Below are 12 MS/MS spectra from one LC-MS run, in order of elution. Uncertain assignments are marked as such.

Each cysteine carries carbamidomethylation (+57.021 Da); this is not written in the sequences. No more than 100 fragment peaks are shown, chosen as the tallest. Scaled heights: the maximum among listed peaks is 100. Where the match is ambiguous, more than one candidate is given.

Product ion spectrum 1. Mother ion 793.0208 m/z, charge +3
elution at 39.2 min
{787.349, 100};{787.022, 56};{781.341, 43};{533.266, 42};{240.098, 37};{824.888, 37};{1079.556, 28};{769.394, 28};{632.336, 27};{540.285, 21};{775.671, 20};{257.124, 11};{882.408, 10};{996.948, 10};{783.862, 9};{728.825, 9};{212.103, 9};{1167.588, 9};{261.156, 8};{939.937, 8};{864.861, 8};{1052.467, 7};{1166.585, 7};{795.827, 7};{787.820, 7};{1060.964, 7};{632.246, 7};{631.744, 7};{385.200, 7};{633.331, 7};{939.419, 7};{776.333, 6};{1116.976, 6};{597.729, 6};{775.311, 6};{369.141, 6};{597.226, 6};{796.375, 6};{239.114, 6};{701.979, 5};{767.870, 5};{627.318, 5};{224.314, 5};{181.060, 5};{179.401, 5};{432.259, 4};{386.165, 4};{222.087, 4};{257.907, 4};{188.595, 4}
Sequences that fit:
  QQENNNGGGSHSSPNVHVGSQGGK picked at isotope +1 90%
Modified residues: none
Peak labels: 787.022 precursor-17^3 | 533.266 y(6) | 240.098 b(2)-17 | 824.888 y(18)^2 | 1079.556 y(11) | 769.394 y(8) | 632.336 y(7) | 540.285 y(11)^2 | 257.124 b(2) | 212.103 internal PN | 1167.588 y(12)+i | 261.156 y(3) | 1166.585 y(12) | 795.827 b(16)-17^2 | 385.200 y(8)^2 | 369.141 b(3)-17 | 597.226 b(5)-17 | 796.375 y(17)^2 | 239.114 b(2)-18 | 767.870 y(16)^2 | 627.318 y(13)^2 | 386.165 b(3)

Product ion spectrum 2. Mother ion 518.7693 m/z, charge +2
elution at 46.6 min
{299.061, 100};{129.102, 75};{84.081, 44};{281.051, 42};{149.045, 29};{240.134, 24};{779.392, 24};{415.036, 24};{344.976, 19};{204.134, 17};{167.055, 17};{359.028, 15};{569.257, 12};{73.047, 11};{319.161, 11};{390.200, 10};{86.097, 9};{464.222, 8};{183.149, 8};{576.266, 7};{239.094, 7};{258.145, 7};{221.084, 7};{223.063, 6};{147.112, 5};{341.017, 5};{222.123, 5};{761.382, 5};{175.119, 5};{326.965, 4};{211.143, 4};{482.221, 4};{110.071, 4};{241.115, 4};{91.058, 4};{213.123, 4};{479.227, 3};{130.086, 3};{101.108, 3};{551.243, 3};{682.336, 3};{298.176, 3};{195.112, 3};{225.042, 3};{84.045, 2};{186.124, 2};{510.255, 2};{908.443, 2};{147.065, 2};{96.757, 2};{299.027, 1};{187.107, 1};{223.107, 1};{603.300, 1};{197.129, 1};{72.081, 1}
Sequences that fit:
  KEIEEFGGK 65%
Peak labels: 129.102 y(1)-18 | 84.081 immonium K-17 | 240.134 b(2)-18 | 779.392 y(7) | 204.134 y(2) | 390.200 y(7)^2 | 86.097 immonium L/I | 258.145 b(2) | 147.112 y(1) | 761.382 y(7)-18 | 241.115 b(2)-17 | 130.086 y(1)-17 | 101.108 a(1) | 84.045 immonium E-18 | 186.124 y(2)-18 | 510.255 precursor-17^2 | 908.443 y(8) | 187.107 y(2)-17

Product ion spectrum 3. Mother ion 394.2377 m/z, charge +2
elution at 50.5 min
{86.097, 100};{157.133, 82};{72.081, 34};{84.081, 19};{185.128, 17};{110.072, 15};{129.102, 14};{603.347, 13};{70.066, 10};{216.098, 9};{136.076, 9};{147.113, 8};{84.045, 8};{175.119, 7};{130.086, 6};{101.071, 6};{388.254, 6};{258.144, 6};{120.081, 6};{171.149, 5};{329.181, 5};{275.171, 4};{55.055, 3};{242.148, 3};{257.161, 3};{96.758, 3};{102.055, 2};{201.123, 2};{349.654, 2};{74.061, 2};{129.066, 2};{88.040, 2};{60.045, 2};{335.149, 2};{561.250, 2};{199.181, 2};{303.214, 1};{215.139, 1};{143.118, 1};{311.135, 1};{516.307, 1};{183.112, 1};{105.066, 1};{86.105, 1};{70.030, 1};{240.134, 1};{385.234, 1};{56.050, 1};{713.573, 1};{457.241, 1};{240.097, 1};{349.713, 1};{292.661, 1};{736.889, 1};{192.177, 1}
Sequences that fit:
  ALSQLQK 85%
Modified residues: none; Precursor mass error: +1.1 ppm
Peak labels: 86.097 immonium L/I | 157.133 a(2) | 84.081 immonium K-17 | 185.128 b(2) | 129.102 y(1)-18 | 603.347 y(5) | 216.098 internal SQ | 147.113 y(1) | 84.045 immonium Q-17 | 130.086 y(1)-17 | 101.071 immonium Q | 388.254 y(3) | 258.144 y(2)-17 | 329.181 internal LSQ | 275.171 y(2) | 242.148 internal QL | 257.161 y(2)-18 | 201.123 internal LS | 60.045 immonium S | 516.307 y(4) | 183.112 internal LS-18 | 385.234 precursor-18^2 | 457.241 internal SQLQ | 349.713 y(6)-18^2

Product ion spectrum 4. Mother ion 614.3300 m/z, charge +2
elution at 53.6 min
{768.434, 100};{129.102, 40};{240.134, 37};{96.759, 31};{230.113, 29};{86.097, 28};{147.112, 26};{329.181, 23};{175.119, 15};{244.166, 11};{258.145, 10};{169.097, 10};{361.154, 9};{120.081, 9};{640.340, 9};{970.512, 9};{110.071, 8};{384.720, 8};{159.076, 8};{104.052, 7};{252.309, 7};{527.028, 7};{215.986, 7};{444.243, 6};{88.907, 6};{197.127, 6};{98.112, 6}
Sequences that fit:
  VSAAMPARPAEK 90%
Modified residues: none; Precursor mass error: +1.1 ppm
Peak labels: 768.434 y(7) | 129.102 y(1)-18 | 240.134 b(3)-18 | 230.113 internal SAA | 147.112 y(1) | 329.181 b(4) | 258.145 b(3) | 169.097 b(2)-18 | 361.154 internal SAAM | 970.512 y(9) | 384.720 y(7)^2 | 159.076 internal SA | 104.052 immonium M | 444.243 y(4)

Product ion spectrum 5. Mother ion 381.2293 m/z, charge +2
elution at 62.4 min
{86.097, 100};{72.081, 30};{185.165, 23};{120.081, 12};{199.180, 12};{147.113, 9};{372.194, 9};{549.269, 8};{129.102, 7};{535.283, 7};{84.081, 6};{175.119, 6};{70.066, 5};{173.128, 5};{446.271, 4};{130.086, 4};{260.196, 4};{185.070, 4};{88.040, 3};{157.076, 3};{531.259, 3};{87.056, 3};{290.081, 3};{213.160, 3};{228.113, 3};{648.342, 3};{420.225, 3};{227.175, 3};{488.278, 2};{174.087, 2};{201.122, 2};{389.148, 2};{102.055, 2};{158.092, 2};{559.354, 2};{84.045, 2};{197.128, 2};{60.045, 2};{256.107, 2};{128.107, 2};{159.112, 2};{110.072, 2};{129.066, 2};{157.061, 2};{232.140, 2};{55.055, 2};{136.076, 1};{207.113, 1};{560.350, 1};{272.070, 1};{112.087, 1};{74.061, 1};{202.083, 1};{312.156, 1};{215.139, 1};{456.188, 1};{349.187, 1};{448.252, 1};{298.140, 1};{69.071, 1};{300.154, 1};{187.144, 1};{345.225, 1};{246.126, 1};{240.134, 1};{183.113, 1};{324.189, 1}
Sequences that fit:
  ILSVSSR 25%
Peak labels: 86.097 immonium L/I | 72.081 immonium V | 199.180 a(2) | 535.283 y(5) | 175.119 y(1) | 173.128 internal LS-28 | 227.175 b(2) | 201.122 internal LS | 158.092 y(1)-17 | 60.045 immonium S | 112.087 immonium R-17 | 349.187 y(3) | 448.252 y(4) | 183.113 internal LS-18

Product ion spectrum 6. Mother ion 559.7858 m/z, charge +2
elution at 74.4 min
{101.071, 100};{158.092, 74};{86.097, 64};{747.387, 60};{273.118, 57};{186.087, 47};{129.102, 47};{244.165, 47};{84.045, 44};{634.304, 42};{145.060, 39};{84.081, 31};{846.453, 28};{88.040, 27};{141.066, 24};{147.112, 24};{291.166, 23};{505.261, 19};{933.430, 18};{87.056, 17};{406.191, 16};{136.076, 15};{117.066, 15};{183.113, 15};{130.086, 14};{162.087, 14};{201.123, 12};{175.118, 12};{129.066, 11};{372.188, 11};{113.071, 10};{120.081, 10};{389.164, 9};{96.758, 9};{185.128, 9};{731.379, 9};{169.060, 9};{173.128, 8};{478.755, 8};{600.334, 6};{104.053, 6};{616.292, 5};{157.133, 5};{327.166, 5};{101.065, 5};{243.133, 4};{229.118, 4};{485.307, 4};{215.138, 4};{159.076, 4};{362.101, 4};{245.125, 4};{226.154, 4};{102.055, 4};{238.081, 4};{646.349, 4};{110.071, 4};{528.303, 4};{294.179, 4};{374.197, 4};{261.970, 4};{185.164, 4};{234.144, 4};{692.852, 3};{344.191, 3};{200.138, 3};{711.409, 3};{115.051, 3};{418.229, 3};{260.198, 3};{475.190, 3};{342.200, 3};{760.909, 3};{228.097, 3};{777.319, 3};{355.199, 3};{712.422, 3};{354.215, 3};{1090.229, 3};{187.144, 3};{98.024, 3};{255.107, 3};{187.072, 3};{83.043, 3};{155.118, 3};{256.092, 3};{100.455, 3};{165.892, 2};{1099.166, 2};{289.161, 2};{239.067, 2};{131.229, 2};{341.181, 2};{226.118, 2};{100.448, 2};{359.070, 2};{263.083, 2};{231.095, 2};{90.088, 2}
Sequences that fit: unknown
Some peaks fit a peptide that may have been co-isolated: NASDMDLQPK [z=2] - 147.112 y(1) | 186.087 b(2) | 244.165 y(2) | 273.118 b(3) | 485.307 y(4) | 600.334 y(5) | 731.379 y(6) | 933.430 y(8)

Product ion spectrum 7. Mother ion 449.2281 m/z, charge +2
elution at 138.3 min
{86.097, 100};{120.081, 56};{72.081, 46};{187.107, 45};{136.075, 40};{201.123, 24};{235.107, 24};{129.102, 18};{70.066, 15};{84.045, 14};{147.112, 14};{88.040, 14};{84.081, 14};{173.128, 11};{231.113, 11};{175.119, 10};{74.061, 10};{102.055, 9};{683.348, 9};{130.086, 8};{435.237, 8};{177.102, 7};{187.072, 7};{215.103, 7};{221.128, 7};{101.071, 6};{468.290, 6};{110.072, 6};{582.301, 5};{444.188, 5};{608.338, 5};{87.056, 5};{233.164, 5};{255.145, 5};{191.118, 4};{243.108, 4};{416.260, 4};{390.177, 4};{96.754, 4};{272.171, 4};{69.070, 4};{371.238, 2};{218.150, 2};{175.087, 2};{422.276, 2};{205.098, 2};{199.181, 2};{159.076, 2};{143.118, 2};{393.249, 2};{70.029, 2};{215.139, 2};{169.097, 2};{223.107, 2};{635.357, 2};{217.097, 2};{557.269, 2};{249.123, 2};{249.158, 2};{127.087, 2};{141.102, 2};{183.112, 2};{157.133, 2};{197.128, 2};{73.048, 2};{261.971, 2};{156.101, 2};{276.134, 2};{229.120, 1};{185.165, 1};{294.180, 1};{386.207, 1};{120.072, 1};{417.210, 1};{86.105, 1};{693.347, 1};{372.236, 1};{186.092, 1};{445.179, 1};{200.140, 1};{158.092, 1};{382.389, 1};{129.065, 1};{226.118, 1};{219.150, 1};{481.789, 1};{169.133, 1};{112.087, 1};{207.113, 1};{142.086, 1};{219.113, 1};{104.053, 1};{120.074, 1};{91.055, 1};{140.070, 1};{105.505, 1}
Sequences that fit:
  DVTFYPR 65%
Peak labels: 120.081 immonium F | 72.081 immonium V | 187.107 a(2) | 136.075 immonium Y | 70.066 immonium P | 88.040 a(1) | 175.119 y(1) | 74.061 immonium T | 683.348 y(5) | 435.237 y(3) | 215.103 b(2) | 582.301 y(4) | 255.145 y(2)-17 | 272.171 y(2) | 158.092 y(1)-17 | 112.087 immonium R-17

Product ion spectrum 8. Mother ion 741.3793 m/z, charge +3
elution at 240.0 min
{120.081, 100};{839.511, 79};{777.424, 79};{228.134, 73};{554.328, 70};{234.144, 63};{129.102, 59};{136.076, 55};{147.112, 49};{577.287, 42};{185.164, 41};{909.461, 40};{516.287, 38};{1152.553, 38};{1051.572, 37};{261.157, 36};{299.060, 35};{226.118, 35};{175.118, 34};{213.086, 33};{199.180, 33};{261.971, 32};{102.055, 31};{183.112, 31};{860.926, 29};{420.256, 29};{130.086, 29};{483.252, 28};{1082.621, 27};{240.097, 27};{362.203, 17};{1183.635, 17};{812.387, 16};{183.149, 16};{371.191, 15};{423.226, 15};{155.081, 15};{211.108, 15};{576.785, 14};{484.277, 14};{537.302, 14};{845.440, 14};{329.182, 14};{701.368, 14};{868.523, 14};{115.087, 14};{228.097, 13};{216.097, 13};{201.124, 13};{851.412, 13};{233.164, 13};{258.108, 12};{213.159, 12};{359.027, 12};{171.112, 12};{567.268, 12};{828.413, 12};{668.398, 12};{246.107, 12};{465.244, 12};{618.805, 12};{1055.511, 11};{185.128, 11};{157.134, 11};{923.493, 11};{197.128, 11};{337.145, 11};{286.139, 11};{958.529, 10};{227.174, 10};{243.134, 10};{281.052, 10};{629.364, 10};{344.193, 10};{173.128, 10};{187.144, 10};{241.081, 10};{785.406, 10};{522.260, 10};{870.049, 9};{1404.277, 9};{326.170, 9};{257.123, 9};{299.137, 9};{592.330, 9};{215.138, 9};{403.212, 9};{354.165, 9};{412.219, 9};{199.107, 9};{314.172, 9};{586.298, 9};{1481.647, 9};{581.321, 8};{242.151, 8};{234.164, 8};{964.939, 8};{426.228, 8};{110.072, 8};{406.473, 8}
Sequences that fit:
  VIQDSELEEQPDPLILNNR 90%
Modified residues: none; Precursor mass error: -3.0 ppm
Peak labels: 839.511 y(7) | 185.164 a(2) | 516.287 y(4) | 1051.572 y(9) | 175.118 y(1) | 102.055 immonium E | 420.256 y(7)^2 | 213.159 b(2) | 629.364 y(5) | 785.406 b(7) | 403.212 y(3) | 581.321 y(10)-18^2

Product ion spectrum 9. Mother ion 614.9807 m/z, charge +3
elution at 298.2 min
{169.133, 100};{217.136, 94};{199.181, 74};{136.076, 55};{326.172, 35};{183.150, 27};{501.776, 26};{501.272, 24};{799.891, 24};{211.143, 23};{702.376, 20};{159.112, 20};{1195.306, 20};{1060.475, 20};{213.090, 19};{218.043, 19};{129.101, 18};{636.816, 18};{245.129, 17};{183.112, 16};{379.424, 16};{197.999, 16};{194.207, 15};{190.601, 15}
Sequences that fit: no peptide assigned

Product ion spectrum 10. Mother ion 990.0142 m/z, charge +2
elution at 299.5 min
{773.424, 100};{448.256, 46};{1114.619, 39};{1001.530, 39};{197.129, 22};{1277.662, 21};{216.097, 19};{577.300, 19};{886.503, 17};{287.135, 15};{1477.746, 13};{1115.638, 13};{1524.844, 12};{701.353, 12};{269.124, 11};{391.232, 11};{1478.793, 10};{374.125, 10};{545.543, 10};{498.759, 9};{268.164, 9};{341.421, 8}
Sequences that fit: none found
Some peaks fit a peptide that may have been co-isolated: LTASQAEYLDIPVEGPFK [z=2] - 391.232 y(3) | 448.256 y(4) | 577.300 y(5) | 773.424 y(7) | 886.503 y(8) | 1001.530 y(9) | 1114.619 y(10)

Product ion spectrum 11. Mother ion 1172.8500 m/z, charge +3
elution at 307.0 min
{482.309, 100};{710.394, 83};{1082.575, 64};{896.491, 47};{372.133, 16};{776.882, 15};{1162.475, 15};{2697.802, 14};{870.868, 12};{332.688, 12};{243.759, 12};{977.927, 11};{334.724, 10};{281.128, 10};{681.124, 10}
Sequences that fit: no confident match

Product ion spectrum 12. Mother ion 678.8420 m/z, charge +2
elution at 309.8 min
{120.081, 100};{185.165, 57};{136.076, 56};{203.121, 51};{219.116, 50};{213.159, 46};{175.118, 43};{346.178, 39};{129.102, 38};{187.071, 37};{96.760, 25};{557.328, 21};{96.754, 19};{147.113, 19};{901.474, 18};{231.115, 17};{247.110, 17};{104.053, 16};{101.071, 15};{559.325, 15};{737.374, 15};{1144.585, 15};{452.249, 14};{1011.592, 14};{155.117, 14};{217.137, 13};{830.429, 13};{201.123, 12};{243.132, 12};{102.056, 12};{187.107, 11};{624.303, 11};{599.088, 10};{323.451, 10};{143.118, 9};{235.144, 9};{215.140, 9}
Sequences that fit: unidentified

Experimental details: This one is from Trichoplax sp. H2. Metaproteomics of whole Trichoplax H2 animals hosting two intracellular bacterial symbionts. Pooled samples of 10 or 30 individuals were analysed to characterise symbiont physiology. No experimental contrast between conditions is designed. Recorded for this sample: material: whole animals. Digestion of the proteins employed trypsin. Instrument: Q Exactive; fragmentation: HCD.